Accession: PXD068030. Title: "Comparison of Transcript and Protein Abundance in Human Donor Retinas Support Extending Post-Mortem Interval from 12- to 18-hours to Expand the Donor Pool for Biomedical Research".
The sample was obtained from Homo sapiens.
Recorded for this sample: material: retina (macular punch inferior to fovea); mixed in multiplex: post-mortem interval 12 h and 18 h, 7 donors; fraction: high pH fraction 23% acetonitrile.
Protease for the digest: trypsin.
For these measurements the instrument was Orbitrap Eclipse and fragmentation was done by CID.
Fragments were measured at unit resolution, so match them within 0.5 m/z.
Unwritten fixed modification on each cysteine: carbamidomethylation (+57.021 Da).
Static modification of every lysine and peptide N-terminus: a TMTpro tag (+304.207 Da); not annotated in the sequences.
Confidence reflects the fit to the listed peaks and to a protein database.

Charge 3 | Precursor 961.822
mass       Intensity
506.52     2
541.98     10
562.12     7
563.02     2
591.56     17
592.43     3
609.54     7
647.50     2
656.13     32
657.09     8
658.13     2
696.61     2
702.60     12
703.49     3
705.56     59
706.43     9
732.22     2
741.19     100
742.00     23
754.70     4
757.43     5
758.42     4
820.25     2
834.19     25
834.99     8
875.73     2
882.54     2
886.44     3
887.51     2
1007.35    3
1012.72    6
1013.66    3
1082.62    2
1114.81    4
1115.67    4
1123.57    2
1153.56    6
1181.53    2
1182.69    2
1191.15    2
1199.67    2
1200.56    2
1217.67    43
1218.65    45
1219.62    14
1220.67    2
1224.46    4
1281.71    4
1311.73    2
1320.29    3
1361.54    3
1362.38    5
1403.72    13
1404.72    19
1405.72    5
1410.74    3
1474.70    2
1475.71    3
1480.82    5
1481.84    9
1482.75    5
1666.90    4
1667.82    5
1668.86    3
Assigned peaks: 757.43 [y7]; 886.44 [y8 +E]; 1217.67 [y11 +PYA]; 609.54 [y11(2+)]; 1403.72 [y12 +W]; 702.60 [y12(2+)]; 1474.70 [y13 +A]; 882.54 [b7]; 1082.62 [b9 +EA]; 541.98 [b9(2+)]; 656.13 [b11(2+) +VE]; 705.56 [b12(2+) +V]; 1480.82 [b13 +A]; 741.19 [b13(2+)]; 1666.90 [b14 +W]; 834.19 [b14(2+)]; 1114.81 [b19(2+)]; 1199.67 [y11-H2O]; 1218.65 [b21-H2O(2+)]; 591.56 [b10(2+) or b4]; 887.51 [y8+i]; 1200.56 [y11-H2O+i]; 1667.82 [b14+i]
Sequence: AAGSSGFEAVEVAWPYAETPEALAR (0.90)
Mods: only the fixed ones; Elemental formula: C124[13C]7H196N30[15N]2O41; Calculated mass: 2882.4411 Da; Matched intensity: 67%; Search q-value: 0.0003; From protein: Putative hydroxypyruvate isomerase (HYI, Q5T013); Observed mass: 2882.444 Da; Order not fixed by the main ion series: A1-F7, E8-A9, V10-E11, P15-A17, P20-R25